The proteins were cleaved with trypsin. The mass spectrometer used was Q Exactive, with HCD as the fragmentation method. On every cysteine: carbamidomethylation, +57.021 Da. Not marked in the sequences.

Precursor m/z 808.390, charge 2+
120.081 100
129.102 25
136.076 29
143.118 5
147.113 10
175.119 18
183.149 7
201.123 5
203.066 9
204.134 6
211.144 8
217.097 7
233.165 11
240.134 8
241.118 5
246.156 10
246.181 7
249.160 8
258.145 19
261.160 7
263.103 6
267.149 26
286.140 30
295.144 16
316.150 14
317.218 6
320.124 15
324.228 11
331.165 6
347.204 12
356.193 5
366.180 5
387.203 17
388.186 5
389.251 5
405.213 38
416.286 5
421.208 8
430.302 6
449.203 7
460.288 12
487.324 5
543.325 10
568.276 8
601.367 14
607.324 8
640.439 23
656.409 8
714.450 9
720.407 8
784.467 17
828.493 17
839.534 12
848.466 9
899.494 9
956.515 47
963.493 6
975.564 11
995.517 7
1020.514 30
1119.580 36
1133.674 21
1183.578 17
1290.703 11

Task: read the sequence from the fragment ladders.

The precursor appears at m/z 808.390 with charge 2+; its neutral mass is 1614.765 Da.

y ladder from the C-terminus, baseline water + proton = 19.018:
y1 175.119: +156.101 = R
y2 246.156: +71.037 = A
y3 347.204: +101.048 = T
y4 460.288: +113.084 = L/I
y5 607.324: +147.036 = M(+15.99)
y6 720.407: +113.083 = L/I
y7 848.466: +128.059 = Q
y8 963.493: +115.027 = D
y9 1020.514: +57.021 = G
y10 1183.578: +163.064 = Y
Remainder from the last y ion to MH+: 432.19 = an open gap

We read the b series from the N-terminus, starting from a proton (1.007):
b2 263.103: +262.096 = possibly D + F, or M + M
b3 320.124: +57.021 = G

Given the precursor mass, the b ion at 320.124 and the y ion at 1183.578 break bonds that are 113.08 apart: L/I

From these steps alone: [gap 262.096]GLYGDQLM[Oxidation]LTAR. L = Leu or Ile.

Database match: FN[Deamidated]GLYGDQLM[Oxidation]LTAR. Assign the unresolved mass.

FN[Deamidated] accounts for the 262.096 gap (calc. 262.095).
The peptide's calculated mass is 1614.771 Da.

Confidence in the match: almost certain, 98%
Annotation: [(175.119, "y1"), (246.156, "y2"), (347.204, "y3"), (460.288, "y4"), (607.324, "y5"), (720.407, "y6"), (848.466, "y7"), (963.493, "y8"), (1020.514, "y9"), (1183.578, "y10"), (263.103, "b2"), (320.124, "b3"), (543.325, "y5-CH4SO"), (656.409, "y6-CH4SO"), (784.467, "y7-CH4SO"), (899.494, "y8-CH4SO"), (956.515, "y9-CH4SO"), (1119.580, "y10-CH4SO"), (286.140, "internal-N[Deamidated]GL"), (449.203, "internal-N[Deamidated]GLY"), (120.081, "immonium F"), (136.076, "immonium Y")]